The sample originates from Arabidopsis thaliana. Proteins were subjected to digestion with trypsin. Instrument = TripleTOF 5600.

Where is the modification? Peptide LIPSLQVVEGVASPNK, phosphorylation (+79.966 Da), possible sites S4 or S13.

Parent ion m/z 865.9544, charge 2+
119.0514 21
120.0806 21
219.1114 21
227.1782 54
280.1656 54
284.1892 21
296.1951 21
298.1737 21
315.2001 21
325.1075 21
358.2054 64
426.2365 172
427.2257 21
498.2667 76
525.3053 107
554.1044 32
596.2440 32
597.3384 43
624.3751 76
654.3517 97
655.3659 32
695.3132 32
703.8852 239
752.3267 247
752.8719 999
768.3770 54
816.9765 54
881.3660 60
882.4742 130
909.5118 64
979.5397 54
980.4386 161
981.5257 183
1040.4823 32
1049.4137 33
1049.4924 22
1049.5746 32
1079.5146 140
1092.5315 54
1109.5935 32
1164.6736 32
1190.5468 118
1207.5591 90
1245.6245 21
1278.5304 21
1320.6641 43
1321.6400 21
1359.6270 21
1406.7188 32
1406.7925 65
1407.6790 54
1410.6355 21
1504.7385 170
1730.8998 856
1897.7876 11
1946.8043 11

S13 bears the modification, and the peptide is LIPSLQVVEGVAS[Phospho]PNK. S13 accounts for y7 at 752.3267, y9 at 980.4386 and y10 at 1079.5146, which S4 cannot do.

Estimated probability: 99%
Peak assignments:
| m/z | ion |
|---|---|
| 358.2054 | y3 |
| 596.2440 | y5 |
| 695.3132 | y6 |
| 752.3267 | y7 |
| 881.3660 | y8 |
| 980.4386 | y9 |
| 1079.5146 | y10 |
| 1207.5591 | y11 |
| 1320.6641 | y12 |
| 1407.6790 | y13 |
| 1504.7385 | y14 |
| 752.8719 | y14 2+ |
| 227.1782 | b2 |
| 427.2257 | y4-H3PO4 |
| 498.2667 | y5-H3PO4 |
| 597.3384 | y6-H3PO4 |
| 654.3517 | y7-H3PO4 |
| 882.4742 | y9-H3PO4 |
| 981.5257 | y10-H3PO4 |
| 1109.5935 | y11-H3PO4 |
| 1190.5468 | y11-NH3 |
| 655.3659 | y13-H3PO4 2+ |
| 703.8852 | y14-H3PO4 2+ |
| 816.9765 | prec-H3PO4 2+ |
| 1730.8998 | prec |
| 280.1656 | int(IPS-H2O) |
| 298.1737 | int(IPS) |
| 426.2365 | int(PSLQ) |
| 525.3053 | int(PSLQV) |